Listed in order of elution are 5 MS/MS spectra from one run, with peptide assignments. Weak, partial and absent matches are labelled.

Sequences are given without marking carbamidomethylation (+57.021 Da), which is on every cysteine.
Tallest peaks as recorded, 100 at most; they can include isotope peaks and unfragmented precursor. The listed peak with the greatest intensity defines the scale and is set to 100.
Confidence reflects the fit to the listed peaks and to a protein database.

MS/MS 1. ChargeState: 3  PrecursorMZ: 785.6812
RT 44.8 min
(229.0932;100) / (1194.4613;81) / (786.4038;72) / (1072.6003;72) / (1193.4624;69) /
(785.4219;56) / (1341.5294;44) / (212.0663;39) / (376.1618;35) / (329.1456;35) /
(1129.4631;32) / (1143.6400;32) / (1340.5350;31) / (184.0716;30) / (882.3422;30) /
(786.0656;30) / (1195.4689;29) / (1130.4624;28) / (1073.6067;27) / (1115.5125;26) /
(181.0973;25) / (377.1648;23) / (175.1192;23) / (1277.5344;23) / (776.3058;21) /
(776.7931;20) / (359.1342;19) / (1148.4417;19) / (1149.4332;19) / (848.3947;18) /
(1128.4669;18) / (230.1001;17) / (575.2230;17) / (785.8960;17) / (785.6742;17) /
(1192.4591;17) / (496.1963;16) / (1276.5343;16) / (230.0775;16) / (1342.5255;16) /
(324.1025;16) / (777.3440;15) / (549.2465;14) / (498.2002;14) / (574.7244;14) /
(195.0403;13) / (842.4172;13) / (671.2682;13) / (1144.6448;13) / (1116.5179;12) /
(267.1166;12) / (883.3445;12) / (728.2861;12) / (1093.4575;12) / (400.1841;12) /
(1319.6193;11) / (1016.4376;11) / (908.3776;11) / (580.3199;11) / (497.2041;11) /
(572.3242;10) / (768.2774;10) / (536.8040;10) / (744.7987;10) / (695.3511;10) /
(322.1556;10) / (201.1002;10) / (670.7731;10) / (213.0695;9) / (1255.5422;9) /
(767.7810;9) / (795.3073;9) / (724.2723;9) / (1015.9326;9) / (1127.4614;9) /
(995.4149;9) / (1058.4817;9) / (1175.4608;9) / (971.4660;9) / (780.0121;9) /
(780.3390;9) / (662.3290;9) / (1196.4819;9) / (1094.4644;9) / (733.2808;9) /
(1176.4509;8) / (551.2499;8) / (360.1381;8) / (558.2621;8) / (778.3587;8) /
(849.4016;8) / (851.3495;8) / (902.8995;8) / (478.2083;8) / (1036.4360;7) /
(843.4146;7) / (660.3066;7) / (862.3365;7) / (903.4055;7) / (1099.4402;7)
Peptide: KSGYN(deam)GAGDGQGFGSEFDYKNR
Estimated probability: 85%
Ions assigned: y1 (175.12), b5 (551.25), y9^2 (558.26), y4 (580.32), y11^2 (660.31), y5 (695.35), prec-17^3 (780.01), y6 (842.42), y6 13C (843.41), b9 (851.35), y17^2 (902.90), y17^2 13C (903.41), b10 (908.38), y7 (971.47), b11 (1036.44), y8 (1058.48), b12 (1093.46), b12 13C (1094.46), y9 (1115.51), y9 13C (1116.52), y11 (1319.62)

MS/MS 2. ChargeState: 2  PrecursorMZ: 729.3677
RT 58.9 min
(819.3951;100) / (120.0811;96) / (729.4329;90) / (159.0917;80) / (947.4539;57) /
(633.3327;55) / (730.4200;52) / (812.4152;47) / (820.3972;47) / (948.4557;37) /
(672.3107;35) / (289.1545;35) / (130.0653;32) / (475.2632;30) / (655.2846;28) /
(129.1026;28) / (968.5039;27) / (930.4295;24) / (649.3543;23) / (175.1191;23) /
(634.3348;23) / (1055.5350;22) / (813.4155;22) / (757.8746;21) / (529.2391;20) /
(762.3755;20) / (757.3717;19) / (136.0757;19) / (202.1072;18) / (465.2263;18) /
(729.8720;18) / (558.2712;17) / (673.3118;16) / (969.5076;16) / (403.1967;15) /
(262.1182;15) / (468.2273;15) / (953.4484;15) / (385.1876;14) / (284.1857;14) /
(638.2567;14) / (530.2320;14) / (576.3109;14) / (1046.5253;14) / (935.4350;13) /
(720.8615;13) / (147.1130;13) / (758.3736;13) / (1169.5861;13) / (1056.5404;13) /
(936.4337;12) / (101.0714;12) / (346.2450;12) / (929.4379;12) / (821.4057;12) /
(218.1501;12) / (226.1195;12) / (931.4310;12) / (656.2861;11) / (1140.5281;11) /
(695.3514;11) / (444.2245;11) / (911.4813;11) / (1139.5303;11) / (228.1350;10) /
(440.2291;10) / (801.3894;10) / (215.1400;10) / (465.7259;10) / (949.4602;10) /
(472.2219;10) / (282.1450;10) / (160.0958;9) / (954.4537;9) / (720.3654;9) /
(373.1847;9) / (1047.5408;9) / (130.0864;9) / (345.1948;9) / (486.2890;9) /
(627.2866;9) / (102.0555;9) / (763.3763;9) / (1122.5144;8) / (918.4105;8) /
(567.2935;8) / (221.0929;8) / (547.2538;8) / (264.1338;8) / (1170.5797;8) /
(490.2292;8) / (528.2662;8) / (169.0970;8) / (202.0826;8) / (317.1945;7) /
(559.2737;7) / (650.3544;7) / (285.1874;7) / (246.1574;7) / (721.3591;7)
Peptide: (fo)-LFNSGVYSTDKAK
Estimated probability: 85%
Ions assigned: imm. F (120.08), y1-18 (129.10), y1-17 (130.09), imm. Y (136.08), y1 (147.11), y2 (218.15), b2 (289.15), y3 (346.25), b3-18 (385.19), b3 (403.20), b4-18 (472.22), b4 (490.23), y10^2 (528.27), b5-18 (529.24), b5 (547.25), y6 (649.35), y6 13C (650.35), prec-18^2 (720.37), prec-17^2 (720.86), prec-17^2 13C (721.36), y7 (812.42), y7 13C (813.42), y8 (911.48), y9 (968.50), y9 13C (969.51), y10 (1055.54), y10 13C (1056.54), y11 (1169.59), y11 13C (1170.58)

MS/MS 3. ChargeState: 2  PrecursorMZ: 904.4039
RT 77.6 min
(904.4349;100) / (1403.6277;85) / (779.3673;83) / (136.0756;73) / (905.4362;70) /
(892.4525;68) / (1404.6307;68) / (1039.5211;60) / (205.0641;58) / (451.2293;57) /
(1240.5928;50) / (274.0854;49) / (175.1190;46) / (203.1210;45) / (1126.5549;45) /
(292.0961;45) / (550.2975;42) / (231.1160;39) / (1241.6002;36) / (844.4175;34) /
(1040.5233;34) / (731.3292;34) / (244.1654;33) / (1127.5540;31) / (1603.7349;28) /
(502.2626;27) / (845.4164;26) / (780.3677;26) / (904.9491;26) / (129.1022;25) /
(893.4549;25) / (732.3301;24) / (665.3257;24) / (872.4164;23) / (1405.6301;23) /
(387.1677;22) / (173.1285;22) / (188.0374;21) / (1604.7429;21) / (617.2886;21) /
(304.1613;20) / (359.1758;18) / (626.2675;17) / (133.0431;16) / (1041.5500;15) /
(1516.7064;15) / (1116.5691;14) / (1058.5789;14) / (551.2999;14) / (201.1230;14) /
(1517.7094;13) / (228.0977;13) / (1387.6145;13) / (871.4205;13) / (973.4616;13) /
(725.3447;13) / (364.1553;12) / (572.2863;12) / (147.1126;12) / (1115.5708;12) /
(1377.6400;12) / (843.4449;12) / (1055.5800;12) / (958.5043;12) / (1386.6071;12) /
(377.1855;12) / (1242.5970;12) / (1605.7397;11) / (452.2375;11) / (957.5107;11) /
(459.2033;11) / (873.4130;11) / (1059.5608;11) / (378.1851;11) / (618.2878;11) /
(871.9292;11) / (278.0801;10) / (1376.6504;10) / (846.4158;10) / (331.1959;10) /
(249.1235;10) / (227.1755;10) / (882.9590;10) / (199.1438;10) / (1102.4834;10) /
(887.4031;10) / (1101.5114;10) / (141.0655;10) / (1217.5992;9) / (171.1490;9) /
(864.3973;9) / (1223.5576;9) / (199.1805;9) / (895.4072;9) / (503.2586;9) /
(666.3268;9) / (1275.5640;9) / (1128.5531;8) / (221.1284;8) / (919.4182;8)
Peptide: GM(ox)SIM(diox)NSFINDVFER
Estimated probability: 90%
Ions assigned: b2-64 (141.07), internal SI-28 (173.13), y1 (175.12), internal SI (201.12), b2 (205.06), b3-64 (228.10), b3-18 (274.09), internal M(diox)N (278.08), b3 (292.10), y2 (304.16), internal SIM(diox) (364.16), b4-18 (387.17), y3 (451.23), y4 (550.30), y4 13C (551.30), y5 (665.33), y5 13C (666.33), y6 (779.37), y6 13C (780.37), y7 (892.45), y7 13C (893.45), y8 (1039.52), y8 13C (1040.52), y9 (1126.55), y9 13C (1127.55), y9 13C2 (1128.55), y10-17 (1223.56), y10 (1240.59), y10 13C (1241.60), y10 13C2 (1242.60), y11-17 (1386.61), y11-17 13C (1387.61), y11 (1403.63), y11 13C (1404.63), y11 13C2 (1405.63), y12 (1516.71), y12 13C (1517.71), y13 (1603.73), y13 13C (1604.74), y13 13C2 (1605.74)

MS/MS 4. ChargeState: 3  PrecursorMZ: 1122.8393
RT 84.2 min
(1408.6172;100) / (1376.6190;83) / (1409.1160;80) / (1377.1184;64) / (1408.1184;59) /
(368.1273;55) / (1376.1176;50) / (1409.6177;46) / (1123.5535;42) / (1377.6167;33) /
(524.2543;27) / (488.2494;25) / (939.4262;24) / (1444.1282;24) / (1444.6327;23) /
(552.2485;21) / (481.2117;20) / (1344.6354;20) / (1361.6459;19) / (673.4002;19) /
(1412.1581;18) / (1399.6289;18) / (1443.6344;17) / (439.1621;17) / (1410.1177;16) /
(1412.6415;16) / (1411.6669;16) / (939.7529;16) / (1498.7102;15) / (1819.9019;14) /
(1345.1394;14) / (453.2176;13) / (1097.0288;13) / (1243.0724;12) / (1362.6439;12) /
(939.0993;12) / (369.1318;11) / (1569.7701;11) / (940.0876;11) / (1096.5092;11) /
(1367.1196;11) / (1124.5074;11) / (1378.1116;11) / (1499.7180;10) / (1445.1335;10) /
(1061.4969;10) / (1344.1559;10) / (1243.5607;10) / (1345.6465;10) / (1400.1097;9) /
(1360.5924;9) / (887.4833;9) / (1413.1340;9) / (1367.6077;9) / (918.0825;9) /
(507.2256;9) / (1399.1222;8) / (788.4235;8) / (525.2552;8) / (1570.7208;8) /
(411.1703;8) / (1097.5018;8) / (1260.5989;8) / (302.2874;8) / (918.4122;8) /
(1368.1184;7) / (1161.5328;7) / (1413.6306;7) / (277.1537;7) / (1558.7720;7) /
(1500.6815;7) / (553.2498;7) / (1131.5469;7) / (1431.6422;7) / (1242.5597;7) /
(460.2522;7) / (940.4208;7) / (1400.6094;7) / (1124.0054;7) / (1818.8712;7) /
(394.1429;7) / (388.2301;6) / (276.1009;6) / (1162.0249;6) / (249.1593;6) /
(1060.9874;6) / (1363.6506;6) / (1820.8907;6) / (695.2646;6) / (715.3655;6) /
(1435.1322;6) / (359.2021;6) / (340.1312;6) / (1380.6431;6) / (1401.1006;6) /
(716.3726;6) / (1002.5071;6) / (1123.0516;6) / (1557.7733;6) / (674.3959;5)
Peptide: GM(ox)YLAPSMYEAGFM(diox)SLAHTEEDVDATIAAAR
Estimated probability: 45%
Other candidates: GM(ox)YLAPSM(diox)YEAGFMSLAHTEEDVDATIAAAR (prob. 40%)
Ions assigned under the best match: a3 (340.13), b3 (368.13), b3 13C (369.13), y4 (388.23), internal AGFM(diox) (439.16), a4 (453.22), b4 (481.21), b5-64 (488.25), a5 (524.25), a5 13C (525.26), b5 (552.25), b5 13C (553.25), y7 (673.40), y8 (788.42), y9 (887.48), y10 (1002.51), y11 (1131.55), y12 (1260.60), y13-17 (1344.64), y13-17 13C (1345.65), y13 (1361.65), y13 13C (1362.64), y13 13C2 (1363.65), y26-18^2 (1399.12), y26-17^2 (1399.63), y26^2 (1408.12), y26^2 13C (1408.62), y26^2 13C2 (1409.12), y26^2 13C3 (1409.62), y27-17^2 (1435.13), y27^2 (1443.63), y27^2 13C (1444.13), y27^2 13C2 (1444.63), y27^2 13C3 (1445.13), y14 (1498.71), y14 13C (1499.72), y15 (1569.77)

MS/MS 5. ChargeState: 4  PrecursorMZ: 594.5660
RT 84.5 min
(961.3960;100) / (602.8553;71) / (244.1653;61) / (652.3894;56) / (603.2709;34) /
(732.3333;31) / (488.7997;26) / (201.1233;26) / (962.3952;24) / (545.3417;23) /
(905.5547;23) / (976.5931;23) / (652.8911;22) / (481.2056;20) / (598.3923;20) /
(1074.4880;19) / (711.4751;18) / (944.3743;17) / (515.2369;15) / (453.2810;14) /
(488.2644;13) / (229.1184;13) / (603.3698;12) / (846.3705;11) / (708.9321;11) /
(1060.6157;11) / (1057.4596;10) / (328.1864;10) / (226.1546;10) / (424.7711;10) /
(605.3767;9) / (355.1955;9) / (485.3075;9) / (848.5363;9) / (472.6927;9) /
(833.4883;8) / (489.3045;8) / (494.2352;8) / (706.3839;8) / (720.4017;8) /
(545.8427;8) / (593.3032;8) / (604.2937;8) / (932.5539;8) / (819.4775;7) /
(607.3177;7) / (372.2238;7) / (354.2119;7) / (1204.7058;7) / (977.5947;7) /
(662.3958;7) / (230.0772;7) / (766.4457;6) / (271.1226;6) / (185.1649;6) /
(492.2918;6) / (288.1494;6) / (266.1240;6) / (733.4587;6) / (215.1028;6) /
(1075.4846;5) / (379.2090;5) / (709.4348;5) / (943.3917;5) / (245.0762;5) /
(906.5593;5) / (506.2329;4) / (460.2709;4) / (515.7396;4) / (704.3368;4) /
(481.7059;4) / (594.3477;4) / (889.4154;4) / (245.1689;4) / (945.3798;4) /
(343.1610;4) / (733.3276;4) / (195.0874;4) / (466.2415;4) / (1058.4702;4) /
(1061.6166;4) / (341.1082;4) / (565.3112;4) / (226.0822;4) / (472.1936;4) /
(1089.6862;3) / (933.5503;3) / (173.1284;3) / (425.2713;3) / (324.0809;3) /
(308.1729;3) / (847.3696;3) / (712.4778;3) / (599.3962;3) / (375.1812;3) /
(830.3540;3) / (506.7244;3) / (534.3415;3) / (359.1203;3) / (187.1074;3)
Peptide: M(ox)RSLD(-h2o)ENDLVDIAGHILLQPK
Estimated probability: 55%
Other candidates: M(ox)RS(-h2o)LDENDLVDIAGHILLQPK (prob. 20%); M(ox)RSLDEND(-h2o)LVDIAGHILLQPK (prob. 5%)
Ions assigned under the best match: y2-18 (226.15), y2 (244.17), y2 13C (245.17), internal AGH (266.12), internal GHI (308.17), internal DLV (328.19), internal D(-h2o)EN (341.11), internal NDL (343.16), y3-18 (354.21), y3-17 (355.20), internal END (359.12), y3 (372.22), internal IAGH (379.21), y7^2 (424.77), y7^2 13C (425.27), y8^2 (453.28), y4 (485.31), y9^2 (488.80), y9^2 13C (489.30), y10^2 (545.34), y10^2 13C (545.84), y5 (598.39), y5 13C (599.40), y11^2 (602.86), y12^2 (652.39), y12^2 13C (652.89), y13^2 (708.93), y13^2 13C (709.43), y6 (711.48), y6 13C (712.48), y14^2 (766.45), y7 (848.54), y8 (905.55), y8 13C (906.56), y9 (976.59), y9 13C (977.59), y10 (1089.69), y11 (1204.71)

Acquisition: organism=Ectocarpus siliculosus. Sample details: strain: Ec32; material: histones from isolated nuclei; extract: acid-extracted histones, SDS-PAGE gel band, protease digest. Proteolysis: trypsin. Mass spectrometer Q Exactive HF-X, fragmentation HCD.